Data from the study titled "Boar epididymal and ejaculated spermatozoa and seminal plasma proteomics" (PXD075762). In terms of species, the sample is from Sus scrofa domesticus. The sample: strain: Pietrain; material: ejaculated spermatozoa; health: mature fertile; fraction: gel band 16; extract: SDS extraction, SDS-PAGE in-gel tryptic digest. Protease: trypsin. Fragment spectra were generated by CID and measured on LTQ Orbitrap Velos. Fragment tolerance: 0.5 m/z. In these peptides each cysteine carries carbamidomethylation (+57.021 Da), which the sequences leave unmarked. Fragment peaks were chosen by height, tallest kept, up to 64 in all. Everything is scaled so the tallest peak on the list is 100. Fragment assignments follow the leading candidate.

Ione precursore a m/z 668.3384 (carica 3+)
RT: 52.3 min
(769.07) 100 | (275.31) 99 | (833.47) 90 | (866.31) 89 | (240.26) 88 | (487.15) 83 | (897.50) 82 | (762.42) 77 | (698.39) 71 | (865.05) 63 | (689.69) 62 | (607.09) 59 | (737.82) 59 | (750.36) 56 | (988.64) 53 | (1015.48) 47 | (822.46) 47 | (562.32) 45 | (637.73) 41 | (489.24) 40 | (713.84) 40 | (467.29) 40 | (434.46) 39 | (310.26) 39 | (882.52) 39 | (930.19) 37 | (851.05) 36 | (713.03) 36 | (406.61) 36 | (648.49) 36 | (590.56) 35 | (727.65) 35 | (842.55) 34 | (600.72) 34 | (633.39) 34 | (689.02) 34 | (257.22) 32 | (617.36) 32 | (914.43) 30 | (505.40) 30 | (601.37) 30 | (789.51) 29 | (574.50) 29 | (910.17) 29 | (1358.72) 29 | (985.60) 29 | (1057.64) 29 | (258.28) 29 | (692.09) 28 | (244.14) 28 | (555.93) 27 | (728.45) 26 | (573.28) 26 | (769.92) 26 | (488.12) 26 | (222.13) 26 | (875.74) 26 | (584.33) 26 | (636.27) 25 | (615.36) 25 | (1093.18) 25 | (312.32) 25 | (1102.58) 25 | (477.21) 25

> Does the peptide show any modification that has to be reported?
Yep: cyclisation to pyroglutamate on the N-terminus and oxidation on M11.

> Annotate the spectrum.
y2+ = 275.31 | y4+ = 487.15 | y4++ = 244.14 | y5+ = 615.36 | y6+ = 762.42 | y7+ = 875.74 | y8+ = 988.64 | y11++ = 689.02 | y12++ = 769.07 | y14++ = 882.52 | b2+ = 240.26 | b4+ = 467.29 | b7+ = 914.43 | b8+ = 1015.48 | b14++ = 865.05 | y2-H2O+ = 257.22 | y11-H2O+ = 1358.72 | b2-H2O+ = 222.13 | b9-H2O++ = 555.93 | y4+ isotope = 488.12

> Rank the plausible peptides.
{"[-17.0265]-QKNLCTWTILM[+15.9949]KPDQK": 0.99}